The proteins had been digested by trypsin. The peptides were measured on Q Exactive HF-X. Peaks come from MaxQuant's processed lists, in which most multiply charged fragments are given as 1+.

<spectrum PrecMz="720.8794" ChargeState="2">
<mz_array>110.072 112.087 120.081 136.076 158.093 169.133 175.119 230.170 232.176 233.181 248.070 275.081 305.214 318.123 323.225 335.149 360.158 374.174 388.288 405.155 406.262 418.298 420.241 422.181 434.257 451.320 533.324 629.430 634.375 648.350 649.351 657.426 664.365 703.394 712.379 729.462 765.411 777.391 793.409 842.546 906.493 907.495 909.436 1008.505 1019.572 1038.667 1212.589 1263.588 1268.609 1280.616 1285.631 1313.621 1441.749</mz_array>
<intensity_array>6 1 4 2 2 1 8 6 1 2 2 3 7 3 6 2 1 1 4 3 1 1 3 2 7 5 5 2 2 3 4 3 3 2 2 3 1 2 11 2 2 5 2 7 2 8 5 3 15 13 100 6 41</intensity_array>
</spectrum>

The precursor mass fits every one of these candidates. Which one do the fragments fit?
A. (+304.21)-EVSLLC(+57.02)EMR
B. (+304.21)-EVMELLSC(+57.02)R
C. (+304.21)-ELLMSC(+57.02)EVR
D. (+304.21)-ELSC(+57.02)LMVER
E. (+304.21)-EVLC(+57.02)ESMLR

(+304.21)-EVMELLSC(+57.02)R (B). Matched fragment ions of the b and y series: 3 for A, 11 for B, 2 for C, 4 for D and 3 for E.

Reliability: 0.99
Peaks accounted for: 793.409 = b4, 175.119 = y1, 305.214 = whole tag, 434.257 = b1, 533.324 = b2, 405.155 = y3-NH3, 648.350 = y5, 318.123 = y2-NH3, 664.365 = b3, 906.493 = b5, 158.093 = y1-NH3, 335.149 = y2, 1019.572 = b6, 422.181 = y3, 777.391 = y6, 112.087 = immonium R-NH3, 406.262 = a1, 765.411 = a4